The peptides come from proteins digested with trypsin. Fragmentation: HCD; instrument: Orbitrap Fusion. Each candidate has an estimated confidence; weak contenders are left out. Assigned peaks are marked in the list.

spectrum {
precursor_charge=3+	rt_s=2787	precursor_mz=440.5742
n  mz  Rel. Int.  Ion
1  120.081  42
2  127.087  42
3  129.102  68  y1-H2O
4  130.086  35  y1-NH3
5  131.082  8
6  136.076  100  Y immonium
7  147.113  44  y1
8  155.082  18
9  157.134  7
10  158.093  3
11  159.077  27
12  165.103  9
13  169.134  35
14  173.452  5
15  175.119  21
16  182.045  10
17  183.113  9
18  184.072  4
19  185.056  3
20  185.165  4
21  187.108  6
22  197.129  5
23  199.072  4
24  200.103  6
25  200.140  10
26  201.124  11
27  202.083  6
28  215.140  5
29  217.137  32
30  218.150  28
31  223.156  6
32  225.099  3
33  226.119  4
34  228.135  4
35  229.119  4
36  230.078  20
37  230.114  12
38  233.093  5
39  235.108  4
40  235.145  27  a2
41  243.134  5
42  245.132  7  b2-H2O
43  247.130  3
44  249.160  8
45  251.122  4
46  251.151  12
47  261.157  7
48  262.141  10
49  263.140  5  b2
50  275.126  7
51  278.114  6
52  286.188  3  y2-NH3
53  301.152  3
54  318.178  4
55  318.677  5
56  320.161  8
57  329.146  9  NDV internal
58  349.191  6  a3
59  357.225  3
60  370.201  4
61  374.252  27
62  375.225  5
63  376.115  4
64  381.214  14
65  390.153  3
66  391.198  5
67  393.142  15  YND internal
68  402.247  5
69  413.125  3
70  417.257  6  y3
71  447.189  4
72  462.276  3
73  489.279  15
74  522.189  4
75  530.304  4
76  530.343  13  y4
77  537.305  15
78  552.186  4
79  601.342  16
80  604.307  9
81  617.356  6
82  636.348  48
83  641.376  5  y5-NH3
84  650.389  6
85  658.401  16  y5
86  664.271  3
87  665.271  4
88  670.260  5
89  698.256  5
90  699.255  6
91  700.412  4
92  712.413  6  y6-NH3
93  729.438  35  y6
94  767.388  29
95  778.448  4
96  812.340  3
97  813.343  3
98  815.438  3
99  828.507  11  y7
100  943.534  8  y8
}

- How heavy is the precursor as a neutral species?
  1318.701 Da, which is the difference m/z − 1.00728 multiplied by 3.

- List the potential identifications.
  VYNDVAQLNRK - 0.99

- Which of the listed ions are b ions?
  b2.